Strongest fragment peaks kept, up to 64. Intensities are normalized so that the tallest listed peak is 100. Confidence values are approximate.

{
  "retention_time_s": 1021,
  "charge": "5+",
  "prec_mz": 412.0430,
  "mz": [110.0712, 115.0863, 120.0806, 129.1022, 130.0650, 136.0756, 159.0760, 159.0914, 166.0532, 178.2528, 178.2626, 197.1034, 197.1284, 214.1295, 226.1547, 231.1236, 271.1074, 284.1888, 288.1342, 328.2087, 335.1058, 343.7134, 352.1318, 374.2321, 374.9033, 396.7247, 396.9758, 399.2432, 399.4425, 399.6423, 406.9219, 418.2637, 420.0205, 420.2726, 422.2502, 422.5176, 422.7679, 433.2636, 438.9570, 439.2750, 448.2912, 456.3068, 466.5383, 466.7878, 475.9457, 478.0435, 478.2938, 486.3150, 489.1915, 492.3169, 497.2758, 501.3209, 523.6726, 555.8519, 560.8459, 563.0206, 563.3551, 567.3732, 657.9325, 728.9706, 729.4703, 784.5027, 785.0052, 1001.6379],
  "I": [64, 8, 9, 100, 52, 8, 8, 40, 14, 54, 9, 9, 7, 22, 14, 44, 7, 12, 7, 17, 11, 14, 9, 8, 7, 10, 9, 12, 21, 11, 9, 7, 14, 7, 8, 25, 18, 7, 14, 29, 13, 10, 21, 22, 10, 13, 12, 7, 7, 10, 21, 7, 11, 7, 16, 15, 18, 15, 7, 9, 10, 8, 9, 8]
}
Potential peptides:
#1 RGPKKHLKRVAAPKHWM[Oxidation] (prob. 90%)
Modifications: oxidation on M17
Monoisotopic mass: 2055.1789 Da
Precursor mass error: -0.1 ppm
Share of listed intensity explained: 33%
Cleavages seen: 7 of 16
Residues whose order the peaks leave open: R1-G2, P3-K4, H6-A12, P13-K14
Annotation: y1 (166.0532); y2 (352.1318); y3 (489.1915); y12+++ (497.2758); b2 (214.1295); b4 (439.2750); b5 (567.3732); b5++ (284.1888); b12+++ (448.2912); b14++ (784.5027); y2-CH4SO (288.1342); b2-NH3 (197.1034); b4-NH3 (422.2502); b6-H2O++ (343.7134); prec-CH4SO^5 (399.2432); imm(H) (110.0712); imm(W) (159.0914); prec-CH4SO^5 isotope (399.4425); prec-CH4SO^5 2nd isotope (399.6423); b14++ isotope (785.0052)

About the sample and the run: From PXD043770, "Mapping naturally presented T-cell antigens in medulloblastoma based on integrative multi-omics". Organism(s): Homo sapiens. Sample conditions: material: brain tumor tissue; clinical group: medulloblastoma; extract: HLA class II immunoprecipitation (Tü39 and L243). The peptides were measured without protease digestion. Measured on Orbitrap Fusion Lumos (HCD).